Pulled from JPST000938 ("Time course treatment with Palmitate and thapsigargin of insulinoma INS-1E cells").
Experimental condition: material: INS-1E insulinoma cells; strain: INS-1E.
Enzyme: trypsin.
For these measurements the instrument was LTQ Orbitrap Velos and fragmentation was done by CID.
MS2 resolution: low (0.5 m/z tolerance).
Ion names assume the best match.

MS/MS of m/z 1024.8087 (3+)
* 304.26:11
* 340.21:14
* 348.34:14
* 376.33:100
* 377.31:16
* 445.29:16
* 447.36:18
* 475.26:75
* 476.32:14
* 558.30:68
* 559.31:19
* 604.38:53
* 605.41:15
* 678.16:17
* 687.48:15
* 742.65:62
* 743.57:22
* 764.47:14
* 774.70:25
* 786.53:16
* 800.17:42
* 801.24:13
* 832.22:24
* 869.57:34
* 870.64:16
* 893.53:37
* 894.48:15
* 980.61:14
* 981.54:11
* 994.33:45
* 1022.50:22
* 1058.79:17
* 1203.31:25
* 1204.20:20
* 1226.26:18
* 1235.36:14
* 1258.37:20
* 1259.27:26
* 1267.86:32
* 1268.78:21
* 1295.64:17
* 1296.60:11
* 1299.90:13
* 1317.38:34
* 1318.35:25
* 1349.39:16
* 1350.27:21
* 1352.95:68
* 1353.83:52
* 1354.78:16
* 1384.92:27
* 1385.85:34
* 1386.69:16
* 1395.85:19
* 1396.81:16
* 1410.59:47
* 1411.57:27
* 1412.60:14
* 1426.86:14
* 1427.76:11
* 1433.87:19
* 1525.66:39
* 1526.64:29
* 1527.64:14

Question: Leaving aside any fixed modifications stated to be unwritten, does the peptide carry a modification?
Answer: Yes, it carries an iTRAQ 8-plex tag on the N-terminus, carbamidomethylation on C4 and oxidation on M17.

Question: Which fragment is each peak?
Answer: 445.29: y_4, 558.30: y_5, 687.48: y_6, 786.53: y_7, 774.70: y_13²⁺, 832.22: y_14²⁺, 1235.36: y_21²⁺, 1299.90: y_22²⁺, 1349.39: y_23²⁺, 376.33: b_1, 475.26: b_2, 604.38: b_3, 764.47: b_4, 893.53: b_5, 1022.50: b_6, 1295.64: b_9, 1410.59: b_10, 1525.66: b_11, 1258.37: b_19²⁺, 1350.27: b_21²⁺, 1385.85: b_22²⁺, 348.34: a_1, 447.36: a_2, 377.31: b_1 isotope, 476.32: b_2 isotope, 559.31: y_5 isotope, 605.41: b_3 isotope, 894.48: b_5 isotope, 1296.60: b_9 isotope, 1411.57: b_10 isotope, 1526.64: b_11 isotope

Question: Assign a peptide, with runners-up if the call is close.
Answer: [iTRAQ8plex]-AVEC[Carbamidomethyl]EEGSEDDESLREM[Oxidation]VELAAQR
Confidence: 99%